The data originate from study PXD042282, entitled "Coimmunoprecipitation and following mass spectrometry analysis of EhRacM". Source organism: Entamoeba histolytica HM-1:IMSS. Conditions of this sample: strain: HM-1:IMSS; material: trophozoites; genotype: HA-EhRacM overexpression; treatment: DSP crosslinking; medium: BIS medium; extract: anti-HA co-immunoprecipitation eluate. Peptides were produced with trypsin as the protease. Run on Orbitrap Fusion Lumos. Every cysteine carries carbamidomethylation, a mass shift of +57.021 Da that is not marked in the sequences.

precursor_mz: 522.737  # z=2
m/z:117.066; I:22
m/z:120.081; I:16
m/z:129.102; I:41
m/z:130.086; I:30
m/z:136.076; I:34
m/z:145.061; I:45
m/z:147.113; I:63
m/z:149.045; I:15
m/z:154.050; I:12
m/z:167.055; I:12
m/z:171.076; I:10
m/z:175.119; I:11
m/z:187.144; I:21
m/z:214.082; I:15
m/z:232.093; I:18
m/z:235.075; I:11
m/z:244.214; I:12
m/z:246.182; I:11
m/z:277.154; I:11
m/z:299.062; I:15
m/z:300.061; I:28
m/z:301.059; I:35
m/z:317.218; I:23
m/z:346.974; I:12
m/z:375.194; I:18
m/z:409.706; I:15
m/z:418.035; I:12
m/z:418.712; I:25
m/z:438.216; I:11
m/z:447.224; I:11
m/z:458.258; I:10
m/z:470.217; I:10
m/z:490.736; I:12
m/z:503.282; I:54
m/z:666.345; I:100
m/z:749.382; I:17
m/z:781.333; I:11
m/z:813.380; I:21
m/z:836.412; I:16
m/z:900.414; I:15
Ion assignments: y1 +K = 147.113, y3 +GI = 317.218, y5 +GE = 503.282, y6 +Y = 666.345, y7 +M(ox) = 813.380, y8 +S = 900.414, b2 +SG = 145.061, b3 +S = 232.093, y1-18 = 129.102, y1-17 = 130.086, y7-64 = 749.382, y8-64 = 836.412, y9-18^2 = 470.217, b3-18 = 214.082, a2 = 117.066, precursor-64^2 = 490.736, internal SM(ox) = 235.075, imm(Y) = 136.076
Best hit: SGSM(ox)YGEGIK
Estimated confidence: very high
Alternative assignments: n/a
Modified residues: oxidation on M4
Formula: C43H69N11O17S
Theoretical neutral mass: 1043.4594 Da
Intensity explained: 62%
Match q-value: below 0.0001
Measured neutral mass: 1043.459 Da
Order taken from the database: S1-G2, G6-E7, G8-I9